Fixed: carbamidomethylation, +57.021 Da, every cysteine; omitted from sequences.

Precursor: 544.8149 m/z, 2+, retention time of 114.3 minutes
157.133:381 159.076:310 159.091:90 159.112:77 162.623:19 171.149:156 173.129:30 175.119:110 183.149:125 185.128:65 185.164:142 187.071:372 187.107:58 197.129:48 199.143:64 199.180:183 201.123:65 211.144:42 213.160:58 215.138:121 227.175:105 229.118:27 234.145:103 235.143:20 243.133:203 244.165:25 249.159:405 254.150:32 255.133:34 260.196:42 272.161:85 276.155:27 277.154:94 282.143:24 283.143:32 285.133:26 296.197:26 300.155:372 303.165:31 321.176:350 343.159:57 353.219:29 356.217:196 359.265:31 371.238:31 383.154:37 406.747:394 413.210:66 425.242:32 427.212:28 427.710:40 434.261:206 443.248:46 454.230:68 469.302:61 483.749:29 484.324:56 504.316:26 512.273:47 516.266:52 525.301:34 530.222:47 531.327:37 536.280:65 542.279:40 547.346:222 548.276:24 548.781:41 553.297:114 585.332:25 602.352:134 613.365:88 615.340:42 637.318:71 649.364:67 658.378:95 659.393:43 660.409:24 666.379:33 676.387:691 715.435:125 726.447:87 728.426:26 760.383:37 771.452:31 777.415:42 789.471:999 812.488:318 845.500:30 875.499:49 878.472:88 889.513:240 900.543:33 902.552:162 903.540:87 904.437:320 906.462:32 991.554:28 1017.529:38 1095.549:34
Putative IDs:
1. DAIIEIISSK	99%
Mods: none; Chemical formula: C48H85N11O17; Mass error: +2.5 ppm; Explained intensity: 40%; Cleavages seen: 7 of 9; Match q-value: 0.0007; Protein match: Flagellar protein FliL (fliL, O67712); Position in protein: 108-117; Protein's organism: Aquifex aeolicus; Order taken from the database: D1-A2, S9-K10
Annotation:
y7 789.471
y6 676.387
b3 300.155
b2 187.071
y3 321.176
a2 159.076
y5 547.346
y4 434.261
int IIE 356.217
y8 902.552
y2 234.145
y6-H2O 658.378
a3 272.161
int IIEI 469.302
int EIIS 443.248
b5 542.279
y3-H2O 303.165
b3-H2O 282.143

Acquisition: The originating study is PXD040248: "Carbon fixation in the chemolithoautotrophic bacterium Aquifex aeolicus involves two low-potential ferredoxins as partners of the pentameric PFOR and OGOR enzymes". Sample: Aquifex aeolicus. Conditions of this sample: strain: VF5; material: cells; medium: SME mineral medium with thiosulfate under H2/CO2; time: late exponential phase; extract: total protein extract (5% SDS), S-Trap digestion. The proteins had been digested by trypsin. Acquired on Q Exactive with HCD.